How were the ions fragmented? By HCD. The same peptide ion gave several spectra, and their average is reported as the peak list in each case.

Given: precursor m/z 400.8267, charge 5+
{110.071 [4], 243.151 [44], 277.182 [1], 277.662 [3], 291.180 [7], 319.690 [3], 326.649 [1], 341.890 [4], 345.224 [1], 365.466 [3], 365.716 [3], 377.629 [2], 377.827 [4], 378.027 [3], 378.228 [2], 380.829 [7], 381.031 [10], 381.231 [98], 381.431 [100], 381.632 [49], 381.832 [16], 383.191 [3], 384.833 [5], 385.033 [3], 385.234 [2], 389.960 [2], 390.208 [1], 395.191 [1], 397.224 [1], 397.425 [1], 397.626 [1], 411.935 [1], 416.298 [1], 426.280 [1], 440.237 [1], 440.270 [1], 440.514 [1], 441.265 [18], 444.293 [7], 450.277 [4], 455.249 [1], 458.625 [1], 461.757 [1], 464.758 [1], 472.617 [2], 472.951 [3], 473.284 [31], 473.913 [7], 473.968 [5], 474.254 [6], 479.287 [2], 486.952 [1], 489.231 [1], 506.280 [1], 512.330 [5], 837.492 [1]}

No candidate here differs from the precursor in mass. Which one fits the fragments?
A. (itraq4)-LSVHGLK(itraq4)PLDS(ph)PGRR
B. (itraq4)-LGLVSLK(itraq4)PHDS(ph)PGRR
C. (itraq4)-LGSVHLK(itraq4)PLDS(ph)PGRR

Answer: A

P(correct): 0.99
Fragment assignments: immonium H (110.071), y4++ (243.151), y5-H3PO4++ (277.662), b4++ (291.180), b5++ (319.690), y5++ (326.649), b7+++ (341.890), b2+ (345.224), precursor-H3PO4^5 (381.231), precursor-H3PO4^5 isotope (381.431), precursor-H3PO4^5 2nd isotope (381.632), precursor-H3PO4^5 3rd isotope (381.832), precursor-H2O^5 (397.224), precursor-NH3^5 (397.425), precursor-NH3^5 isotope (397.626), b9+++ (411.935), a3+ (416.298), b3-H2O+ (426.280), b3+ (444.293), b10+++ (450.277), y8++ (489.231), b7++ (512.330)